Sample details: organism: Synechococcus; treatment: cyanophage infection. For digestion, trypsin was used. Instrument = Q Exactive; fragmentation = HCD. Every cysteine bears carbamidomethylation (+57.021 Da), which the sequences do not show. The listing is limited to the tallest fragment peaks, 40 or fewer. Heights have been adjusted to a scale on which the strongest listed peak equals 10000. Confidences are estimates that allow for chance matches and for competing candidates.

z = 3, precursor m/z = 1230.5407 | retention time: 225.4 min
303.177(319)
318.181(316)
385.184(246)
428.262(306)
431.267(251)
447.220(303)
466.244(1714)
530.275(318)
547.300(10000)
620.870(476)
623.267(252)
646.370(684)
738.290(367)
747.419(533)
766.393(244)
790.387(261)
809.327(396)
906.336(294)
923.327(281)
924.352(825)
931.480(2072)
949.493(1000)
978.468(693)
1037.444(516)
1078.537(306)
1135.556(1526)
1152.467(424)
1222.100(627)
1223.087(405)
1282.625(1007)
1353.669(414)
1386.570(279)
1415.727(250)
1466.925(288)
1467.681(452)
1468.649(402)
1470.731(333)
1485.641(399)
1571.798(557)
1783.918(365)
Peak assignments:
| m/z | ion |
|---|---|
| 303.18 | y2 +QR |
| 547.30 | y4 +PF |
| 646.37 | y5 +V |
| 747.42 | y6 +T |
| 949.49 | y7 +W(+15.99) |
| 1078.54 | y8 +E |
| 1135.56 | y9 +G |
| 1282.63 | y10 +F |
| 1353.67 | y11 +A |
| 1467.68 | y12 +N |
| 623.27 | b6 |
| 738.29 | b7 +D |
| 809.33 | b8 +A |
| 924.35 | b9 +D |
| 1037.44 | b10 +I |
| 1152.47 | b11 +D |
| 1386.57 | b13 +SF |
| 1485.64 | b14 +V |
| 530.28 | y4-NH3 |
| 931.48 | y7-H2O |
| 466.24 | y7-H2O++ |
| 906.34 | b9-H2O |
ID: LDSSGYDADIDSFVDSDEYQNAFGEW(+15.99)TVPFQR (0.90)
Formula: C163H225N39O60 | Precursor mass error: +6.7 ppm | Intensity explained: 78% | Backbone bonds with an ion: 18 of 31 | Measured neutral mass: 3688.600 Da